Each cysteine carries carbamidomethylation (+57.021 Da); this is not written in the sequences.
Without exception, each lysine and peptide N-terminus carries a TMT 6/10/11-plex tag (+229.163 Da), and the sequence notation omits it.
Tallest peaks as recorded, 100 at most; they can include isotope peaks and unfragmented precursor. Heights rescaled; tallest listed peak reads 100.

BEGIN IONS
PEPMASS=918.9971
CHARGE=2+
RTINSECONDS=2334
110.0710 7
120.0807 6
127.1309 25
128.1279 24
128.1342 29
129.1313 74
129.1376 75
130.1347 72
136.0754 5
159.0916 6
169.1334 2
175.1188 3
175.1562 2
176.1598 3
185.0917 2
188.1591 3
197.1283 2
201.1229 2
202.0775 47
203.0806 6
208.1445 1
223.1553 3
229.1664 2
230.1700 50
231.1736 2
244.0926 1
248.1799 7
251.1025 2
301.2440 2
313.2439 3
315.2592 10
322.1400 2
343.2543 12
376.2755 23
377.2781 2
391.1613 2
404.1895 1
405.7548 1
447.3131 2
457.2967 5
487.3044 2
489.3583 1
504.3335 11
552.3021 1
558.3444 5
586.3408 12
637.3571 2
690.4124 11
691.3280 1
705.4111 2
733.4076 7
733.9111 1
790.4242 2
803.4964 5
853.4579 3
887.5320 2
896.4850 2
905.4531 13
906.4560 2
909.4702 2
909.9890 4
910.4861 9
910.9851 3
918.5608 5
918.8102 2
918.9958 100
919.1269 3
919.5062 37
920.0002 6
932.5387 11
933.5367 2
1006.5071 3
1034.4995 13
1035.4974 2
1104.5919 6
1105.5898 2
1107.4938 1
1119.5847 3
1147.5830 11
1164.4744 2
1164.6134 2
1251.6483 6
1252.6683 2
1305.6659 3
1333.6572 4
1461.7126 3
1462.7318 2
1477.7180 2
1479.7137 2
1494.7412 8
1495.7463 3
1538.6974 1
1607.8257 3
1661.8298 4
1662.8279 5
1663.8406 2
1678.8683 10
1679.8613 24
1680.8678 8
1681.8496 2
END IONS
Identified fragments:
376.2755	y1
504.3335	y2
690.4124	y3
803.4964	y4
932.5387	y5
1104.5919	y7
1251.6483	y8
1494.7412	y10
343.2543	b1
457.2967	b2
586.3408	b3
733.4076	b4
790.4242	b5
905.4531	b6
1034.4995	b7
1147.5830	b8
1333.6572	b9
1461.7126	b10
487.3044	y2-NH3
1477.7180	y10-NH3
315.2592	a1
558.3444	a3
705.4111	a4
1006.5071	a7
1119.5847	a8
1305.6659	a9
909.9890	parent-H2O++
910.4861	parent-NH3++
918.9958	parent++
244.0926	internal-NE
391.1613	internal-NEF
120.0807	imm F
159.0916	imm W
230.1700	cleaved tag
127.1309	reporter ion
128.1279	reporter ion
128.1342	reporter ion
129.1313	reporter ion
129.1376	reporter ion
130.1347	reporter ion
231.1736	cleaved tag isotope
377.2781	y1 isotope
906.4560	b6 isotope
910.9851	parent-NH3++ isotope
933.5367	y5 isotope
1035.4974	b7 isotope
1105.5898	y7 isotope
1495.7463	y10 isotope
Candidate sequences:
#1 INEFGDELWQK 75%
#2 LNEFGDELWQK 25%
Mass alone cannot separate the I and L versions.

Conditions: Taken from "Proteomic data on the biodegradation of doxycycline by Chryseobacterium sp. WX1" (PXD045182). Organism(s): Chryseobacterium sp. P567. Sample conditions: strain: WX1; material: cells; time: 24 h; medium: doxycycline degradation medium. Peptides were produced with trypsin as the protease. Acquisition details: instrument Orbitrap Exploris 480, fragmentation HCD.